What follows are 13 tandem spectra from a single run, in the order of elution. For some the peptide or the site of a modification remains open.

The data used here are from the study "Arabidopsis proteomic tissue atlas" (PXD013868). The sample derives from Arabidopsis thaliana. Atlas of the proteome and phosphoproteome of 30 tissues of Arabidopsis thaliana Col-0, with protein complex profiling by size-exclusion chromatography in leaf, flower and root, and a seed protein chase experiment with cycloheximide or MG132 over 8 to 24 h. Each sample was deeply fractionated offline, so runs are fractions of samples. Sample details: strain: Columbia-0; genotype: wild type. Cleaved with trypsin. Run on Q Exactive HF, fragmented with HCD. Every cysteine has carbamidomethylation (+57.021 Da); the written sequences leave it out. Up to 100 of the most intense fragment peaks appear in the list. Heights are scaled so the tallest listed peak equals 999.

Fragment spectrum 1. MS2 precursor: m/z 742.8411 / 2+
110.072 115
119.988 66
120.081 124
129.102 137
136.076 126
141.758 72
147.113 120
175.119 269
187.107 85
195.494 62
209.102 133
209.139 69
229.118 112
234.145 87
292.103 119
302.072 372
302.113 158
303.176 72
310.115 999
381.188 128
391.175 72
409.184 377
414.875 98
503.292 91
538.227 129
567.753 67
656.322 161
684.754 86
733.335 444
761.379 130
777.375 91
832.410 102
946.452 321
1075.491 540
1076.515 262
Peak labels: no assignments
Call: unknown
Observed mass: 1483.668 Da

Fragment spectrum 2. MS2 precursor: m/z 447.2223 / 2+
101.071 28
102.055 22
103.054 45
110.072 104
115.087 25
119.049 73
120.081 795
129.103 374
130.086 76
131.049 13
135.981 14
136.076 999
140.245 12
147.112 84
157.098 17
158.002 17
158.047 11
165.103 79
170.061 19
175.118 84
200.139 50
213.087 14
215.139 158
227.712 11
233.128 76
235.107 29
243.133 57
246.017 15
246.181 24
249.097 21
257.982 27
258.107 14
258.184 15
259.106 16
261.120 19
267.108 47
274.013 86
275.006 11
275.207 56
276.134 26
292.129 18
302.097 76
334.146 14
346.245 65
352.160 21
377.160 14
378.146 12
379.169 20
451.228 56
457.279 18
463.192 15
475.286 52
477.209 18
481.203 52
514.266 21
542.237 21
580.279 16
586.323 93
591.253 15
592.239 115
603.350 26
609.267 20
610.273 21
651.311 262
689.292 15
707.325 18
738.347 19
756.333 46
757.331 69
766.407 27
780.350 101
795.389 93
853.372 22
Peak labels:
175.118 y1
451.228 y3
651.311 y5
780.350 y6
243.133 b2
215.139 a2
102.055 immonium E
120.081 immonium F
Call: IEAEFER
Probability: 70%
Observed mass: 892.430 Da
Probable second peptide in the scan: FQEHVDPYYQEAKK, 4+, precursor 446.22. Ions: y1 147.112, y2 275.207, b2 276.134, y3 346.245, y4 475.286, b4 542.237, b6 756.333, y6 766.407

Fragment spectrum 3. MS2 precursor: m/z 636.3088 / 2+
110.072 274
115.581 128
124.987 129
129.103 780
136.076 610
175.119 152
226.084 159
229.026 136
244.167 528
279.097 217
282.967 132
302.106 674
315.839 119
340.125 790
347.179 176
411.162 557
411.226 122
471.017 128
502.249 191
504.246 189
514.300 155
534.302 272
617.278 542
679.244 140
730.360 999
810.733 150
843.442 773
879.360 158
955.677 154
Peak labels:
244.167 y2
502.249 y4
617.278 y5
730.360 y6
843.442 y7
129.103 y1-H2O
226.084 b2-H2O
340.125 b3-H2O
411.162 b4-H2O
Call: ENNALIDEEPK
Probability: 98%
Share of listed intensity explained: 56%
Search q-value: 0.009
Observed mass: 1270.603 Da

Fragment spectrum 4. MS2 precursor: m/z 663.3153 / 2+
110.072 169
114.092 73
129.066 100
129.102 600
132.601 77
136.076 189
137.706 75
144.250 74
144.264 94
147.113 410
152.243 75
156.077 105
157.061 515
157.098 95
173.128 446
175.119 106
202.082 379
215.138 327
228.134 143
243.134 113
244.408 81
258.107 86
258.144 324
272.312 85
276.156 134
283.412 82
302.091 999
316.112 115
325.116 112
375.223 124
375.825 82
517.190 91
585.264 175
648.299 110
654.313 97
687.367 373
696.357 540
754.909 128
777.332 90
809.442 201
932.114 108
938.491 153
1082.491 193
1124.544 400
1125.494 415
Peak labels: no assignments
Call: unidentified
Observed mass: 1324.616 Da

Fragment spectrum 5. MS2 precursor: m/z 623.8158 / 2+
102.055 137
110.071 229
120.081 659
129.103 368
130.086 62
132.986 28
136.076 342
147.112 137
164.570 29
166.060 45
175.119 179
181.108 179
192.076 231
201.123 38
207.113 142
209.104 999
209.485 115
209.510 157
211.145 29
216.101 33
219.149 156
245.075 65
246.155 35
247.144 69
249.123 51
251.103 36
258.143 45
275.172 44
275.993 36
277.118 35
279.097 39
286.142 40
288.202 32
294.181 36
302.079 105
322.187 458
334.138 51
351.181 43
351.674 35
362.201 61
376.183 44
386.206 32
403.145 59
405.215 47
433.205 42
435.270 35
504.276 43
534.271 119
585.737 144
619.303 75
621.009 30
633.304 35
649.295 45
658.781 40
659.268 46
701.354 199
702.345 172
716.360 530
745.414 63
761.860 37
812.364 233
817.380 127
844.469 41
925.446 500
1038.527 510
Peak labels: no assignments
Call: not identified
Observed mass: 1245.617 Da

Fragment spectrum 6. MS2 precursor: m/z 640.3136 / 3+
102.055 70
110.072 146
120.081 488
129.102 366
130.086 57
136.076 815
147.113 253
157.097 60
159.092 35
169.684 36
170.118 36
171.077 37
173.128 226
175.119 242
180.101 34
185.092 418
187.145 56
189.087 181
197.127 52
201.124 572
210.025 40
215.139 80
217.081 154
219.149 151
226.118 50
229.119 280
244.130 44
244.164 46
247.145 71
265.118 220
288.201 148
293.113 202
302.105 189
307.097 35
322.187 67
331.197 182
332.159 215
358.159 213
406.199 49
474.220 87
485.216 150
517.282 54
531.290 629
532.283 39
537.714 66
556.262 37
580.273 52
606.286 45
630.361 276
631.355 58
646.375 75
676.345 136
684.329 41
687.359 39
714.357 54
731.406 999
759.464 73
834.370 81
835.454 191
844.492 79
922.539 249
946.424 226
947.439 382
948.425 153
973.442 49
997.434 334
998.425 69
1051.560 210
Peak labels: no assignments
Call: no peptide assigned
Observed mass: 1917.919 Da

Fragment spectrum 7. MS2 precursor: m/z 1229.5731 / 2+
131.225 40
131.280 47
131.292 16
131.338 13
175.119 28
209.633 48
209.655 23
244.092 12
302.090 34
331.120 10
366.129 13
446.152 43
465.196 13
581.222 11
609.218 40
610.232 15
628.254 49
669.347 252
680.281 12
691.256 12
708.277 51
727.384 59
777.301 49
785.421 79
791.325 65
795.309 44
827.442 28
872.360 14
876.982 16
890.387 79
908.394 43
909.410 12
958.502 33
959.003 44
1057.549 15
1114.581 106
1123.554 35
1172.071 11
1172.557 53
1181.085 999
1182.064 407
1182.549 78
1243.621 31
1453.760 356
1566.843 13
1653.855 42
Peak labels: no assignments
Call: unknown
Observed mass: 2457.132 Da

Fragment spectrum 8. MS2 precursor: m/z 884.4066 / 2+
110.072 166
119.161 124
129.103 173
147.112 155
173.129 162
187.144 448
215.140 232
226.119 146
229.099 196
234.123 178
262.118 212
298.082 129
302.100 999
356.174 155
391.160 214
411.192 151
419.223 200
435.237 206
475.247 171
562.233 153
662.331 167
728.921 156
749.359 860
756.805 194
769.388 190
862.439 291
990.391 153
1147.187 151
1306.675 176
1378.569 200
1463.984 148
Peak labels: no assignments
Call: none found
Observed mass: 1766.799 Da

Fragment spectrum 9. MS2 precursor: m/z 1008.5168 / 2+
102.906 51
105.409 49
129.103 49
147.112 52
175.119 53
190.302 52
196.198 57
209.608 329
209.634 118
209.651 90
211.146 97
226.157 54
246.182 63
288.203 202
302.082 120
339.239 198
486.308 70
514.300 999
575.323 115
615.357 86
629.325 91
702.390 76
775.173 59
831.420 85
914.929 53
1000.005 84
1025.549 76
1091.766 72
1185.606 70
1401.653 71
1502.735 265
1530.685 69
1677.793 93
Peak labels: no assignments
Call: no confident match
Observed mass: 2015.019 Da

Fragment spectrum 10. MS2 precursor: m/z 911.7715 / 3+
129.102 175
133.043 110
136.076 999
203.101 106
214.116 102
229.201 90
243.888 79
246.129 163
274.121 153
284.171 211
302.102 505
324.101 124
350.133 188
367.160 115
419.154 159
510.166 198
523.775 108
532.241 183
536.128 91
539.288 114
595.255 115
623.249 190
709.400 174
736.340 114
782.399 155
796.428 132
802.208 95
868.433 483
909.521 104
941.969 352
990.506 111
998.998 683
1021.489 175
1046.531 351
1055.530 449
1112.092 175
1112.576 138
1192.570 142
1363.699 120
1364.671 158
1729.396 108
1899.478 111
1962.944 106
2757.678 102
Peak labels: no assignments
Call: unknown
Observed mass: 2732.293 Da

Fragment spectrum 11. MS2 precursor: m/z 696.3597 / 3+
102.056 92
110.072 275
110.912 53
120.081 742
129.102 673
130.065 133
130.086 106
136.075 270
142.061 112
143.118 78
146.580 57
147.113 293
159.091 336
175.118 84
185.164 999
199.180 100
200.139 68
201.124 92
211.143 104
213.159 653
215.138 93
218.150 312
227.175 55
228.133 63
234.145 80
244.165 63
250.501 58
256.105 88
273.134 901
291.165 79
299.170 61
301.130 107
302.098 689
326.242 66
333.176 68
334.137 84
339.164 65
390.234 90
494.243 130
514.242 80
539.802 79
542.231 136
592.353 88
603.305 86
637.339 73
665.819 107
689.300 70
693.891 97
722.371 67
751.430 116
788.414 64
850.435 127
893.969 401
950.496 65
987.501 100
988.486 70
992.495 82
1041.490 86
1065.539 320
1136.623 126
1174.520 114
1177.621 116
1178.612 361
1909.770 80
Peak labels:
147.113 y1
234.145 y2
291.165 y3
390.234 y4
751.430 y7
1136.623 y11
637.339 y12²⁺
693.891 y13²⁺
893.969 y17²⁺
301.130 b2
129.102 y1-H2O
130.086 y1-NH3
273.134 a2
102.056 immonium E
110.072 immonium H
120.081 immonium F
159.091 immonium W
Call: NWGEVDLHGNTLTFLVGSK
Probability: 98%
Share of listed intensity explained: 40%
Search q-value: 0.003
Observed mass: 2086.057 Da
Probable second peptide in the scan: DAFAHFGDVVDAK, 2+, precursor 696.34. Ions: y2 218.150, y3 333.176, b3 334.137, b5 542.231, b6 689.300, b11 1174.520

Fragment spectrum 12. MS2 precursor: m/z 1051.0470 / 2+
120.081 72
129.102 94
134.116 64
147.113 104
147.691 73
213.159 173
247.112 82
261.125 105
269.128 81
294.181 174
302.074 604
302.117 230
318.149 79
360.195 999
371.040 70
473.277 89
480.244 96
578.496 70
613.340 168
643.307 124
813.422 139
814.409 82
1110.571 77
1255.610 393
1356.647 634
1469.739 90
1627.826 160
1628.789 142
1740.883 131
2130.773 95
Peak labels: no assignments
Call: not identified
Observed mass: 2100.079 Da

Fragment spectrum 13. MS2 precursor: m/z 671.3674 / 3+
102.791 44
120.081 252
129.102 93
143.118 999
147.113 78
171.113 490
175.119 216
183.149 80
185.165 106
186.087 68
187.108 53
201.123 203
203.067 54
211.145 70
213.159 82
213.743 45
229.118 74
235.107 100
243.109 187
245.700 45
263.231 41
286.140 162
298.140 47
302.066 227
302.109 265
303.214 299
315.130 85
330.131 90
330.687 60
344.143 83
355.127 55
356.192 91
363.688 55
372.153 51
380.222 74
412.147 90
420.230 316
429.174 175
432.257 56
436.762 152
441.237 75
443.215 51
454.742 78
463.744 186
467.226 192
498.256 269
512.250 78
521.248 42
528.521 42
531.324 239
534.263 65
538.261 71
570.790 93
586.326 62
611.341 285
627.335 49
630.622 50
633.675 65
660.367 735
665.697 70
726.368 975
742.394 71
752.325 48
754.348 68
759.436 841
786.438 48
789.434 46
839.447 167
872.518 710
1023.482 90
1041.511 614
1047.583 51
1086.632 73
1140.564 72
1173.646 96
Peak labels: no assignments
Call: unknown
Observed mass: 2011.080 Da